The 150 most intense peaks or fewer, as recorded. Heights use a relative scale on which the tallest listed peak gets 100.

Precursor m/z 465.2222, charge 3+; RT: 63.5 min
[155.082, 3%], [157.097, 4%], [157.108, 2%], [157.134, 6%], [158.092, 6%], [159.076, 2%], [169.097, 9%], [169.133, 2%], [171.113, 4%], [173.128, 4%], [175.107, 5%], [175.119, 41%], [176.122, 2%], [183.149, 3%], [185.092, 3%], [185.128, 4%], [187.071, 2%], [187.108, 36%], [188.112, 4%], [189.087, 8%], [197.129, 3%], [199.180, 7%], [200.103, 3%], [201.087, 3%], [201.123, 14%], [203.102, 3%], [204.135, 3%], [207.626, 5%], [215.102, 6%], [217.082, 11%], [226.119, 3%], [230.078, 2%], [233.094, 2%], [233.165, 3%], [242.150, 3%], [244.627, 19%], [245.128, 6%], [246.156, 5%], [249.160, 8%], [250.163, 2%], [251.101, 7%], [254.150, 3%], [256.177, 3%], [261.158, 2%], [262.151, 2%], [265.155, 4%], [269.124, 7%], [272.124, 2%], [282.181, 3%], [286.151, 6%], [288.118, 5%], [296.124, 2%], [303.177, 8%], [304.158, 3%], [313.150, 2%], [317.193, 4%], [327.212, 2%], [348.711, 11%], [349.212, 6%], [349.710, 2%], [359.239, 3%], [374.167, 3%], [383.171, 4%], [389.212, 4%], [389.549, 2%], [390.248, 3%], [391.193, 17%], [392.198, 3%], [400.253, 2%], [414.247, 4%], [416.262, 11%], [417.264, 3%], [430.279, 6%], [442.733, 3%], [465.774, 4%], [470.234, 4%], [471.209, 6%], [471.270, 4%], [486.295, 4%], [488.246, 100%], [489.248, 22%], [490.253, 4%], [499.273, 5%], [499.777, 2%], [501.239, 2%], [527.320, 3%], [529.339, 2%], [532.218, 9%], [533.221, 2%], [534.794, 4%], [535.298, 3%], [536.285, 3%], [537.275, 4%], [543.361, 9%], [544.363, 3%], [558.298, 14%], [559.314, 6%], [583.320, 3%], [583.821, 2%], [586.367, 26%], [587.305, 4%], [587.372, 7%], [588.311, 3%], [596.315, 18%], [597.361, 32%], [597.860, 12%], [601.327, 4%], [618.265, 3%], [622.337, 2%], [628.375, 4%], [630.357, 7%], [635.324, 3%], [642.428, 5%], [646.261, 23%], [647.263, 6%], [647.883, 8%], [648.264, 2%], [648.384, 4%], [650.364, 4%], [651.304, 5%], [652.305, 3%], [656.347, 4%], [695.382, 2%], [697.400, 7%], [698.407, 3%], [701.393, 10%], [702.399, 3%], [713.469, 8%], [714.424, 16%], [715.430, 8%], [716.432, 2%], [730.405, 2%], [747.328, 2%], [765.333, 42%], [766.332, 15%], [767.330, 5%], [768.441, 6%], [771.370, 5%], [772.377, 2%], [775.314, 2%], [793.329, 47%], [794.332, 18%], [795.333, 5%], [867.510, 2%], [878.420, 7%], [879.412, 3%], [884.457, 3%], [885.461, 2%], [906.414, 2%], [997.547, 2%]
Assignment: ERMDGGFIPSER [confident]
Monoisotopic mass: 1392.6456 Da
Matched intensity: 42%
Measured neutral mass: 1392.645 Da
Residues the ladder does not order: E1-R2, M3-D4
Ion assignments:
175.119 y1
304.158 y2
391.193 y3
488.246 y4
244.627 y4(2+)
601.327 y5
286.151 b2
532.218 b4
646.261 b6
793.329 b7
906.414 b8
157.108 y1-H2O
158.092 y1-NH3
374.167 y3-NH3
470.234 y4-H2O
583.320 y5-H2O
269.124 b2-NH3
775.314 b7-H2O
618.265 a6
765.333 a7
878.420 a8
230.078 DGG internal
176.122 y1 isotope
245.128 y4(2+) isotope
392.198 y3 isotope
489.248 y4 isotope
490.253 y4 2nd isotope
533.221 b4 isotope
647.263 b6 isotope
648.264 b6 2nd isotope
766.332 a7 isotope
767.330 a7 2nd isotope
794.332 b7 isotope
795.333 b7 2nd isotope
Probably mixed in: TTGIRVPLSGPAAR [z=3] - b2 203.102, y2 246.156, y3 317.193, y4 414.247, y5 471.270, y6 558.298, b6 628.375, y8 768.441, y9 867.510

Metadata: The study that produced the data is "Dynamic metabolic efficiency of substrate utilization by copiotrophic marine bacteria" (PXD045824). Species listed for the study: Alteromonas macleodii and Ruegeria pomeroyi DSS-3. Recorded for this sample: strain: DSS-3; material: cells; medium: glucose + acetate. The digestion used trypsin. The spectra were recorded on Orbitrap Fusion.